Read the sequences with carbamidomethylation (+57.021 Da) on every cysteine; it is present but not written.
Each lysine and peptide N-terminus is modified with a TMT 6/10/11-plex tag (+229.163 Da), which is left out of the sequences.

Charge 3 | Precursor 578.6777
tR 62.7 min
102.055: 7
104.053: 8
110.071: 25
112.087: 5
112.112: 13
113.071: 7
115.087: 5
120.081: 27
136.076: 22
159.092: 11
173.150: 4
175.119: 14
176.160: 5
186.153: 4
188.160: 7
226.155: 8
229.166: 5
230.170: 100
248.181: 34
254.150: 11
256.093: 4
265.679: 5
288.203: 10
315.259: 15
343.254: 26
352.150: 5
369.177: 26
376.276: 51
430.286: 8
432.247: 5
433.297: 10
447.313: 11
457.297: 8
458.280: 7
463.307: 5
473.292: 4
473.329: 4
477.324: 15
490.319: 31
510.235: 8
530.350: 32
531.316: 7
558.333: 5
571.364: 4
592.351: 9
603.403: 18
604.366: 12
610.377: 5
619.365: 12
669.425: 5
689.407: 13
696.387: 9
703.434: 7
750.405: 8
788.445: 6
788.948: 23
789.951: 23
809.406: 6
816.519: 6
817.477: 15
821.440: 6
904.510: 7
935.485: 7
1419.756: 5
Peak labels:
376.276,y1 +K
433.297,y2 +G
530.350,y3 +P
265.679,y3²⁺
457.297,y6²⁺ +NLR
558.333,y8²⁺ +MA
696.387,y10²⁺ +FE
343.254,b1 +L
490.319,b2 +F
619.365,b3 +E
750.405,b4 +M
821.440,b5 +A
935.485,b6 +N
669.425,y4-NH3
315.259,a1
102.055,immonium E
104.053,immonium M
112.087,immonium R-NH3
120.081,immonium F
230.170,whole tag
Call: LFEMANLRPGK - confident
Elemental formula: C73[13C]8H134N18[15N]2O19S
Monoisotopic mass: 1733.0064 Da
Precursor mass error: +2.8 ppm
Matched intensity: 45%
Bonds covered: 9 of 10
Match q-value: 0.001
Protein: Vesicle amine transport 1 (VAT1, I3KHF1)
Position in protein: 224-234
Taxon: Oreochromis niloticus
Observed mass: 1733.011 Da

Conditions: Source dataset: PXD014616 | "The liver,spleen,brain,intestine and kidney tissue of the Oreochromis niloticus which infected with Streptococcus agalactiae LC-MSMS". In terms of species, the sample is from Oreochromis niloticus niloticus. Conditions of this sample: fraction: 10. Peptides were produced with trypsin as the protease. Instrument used: Q Exactive. Fragmentation used: HCD.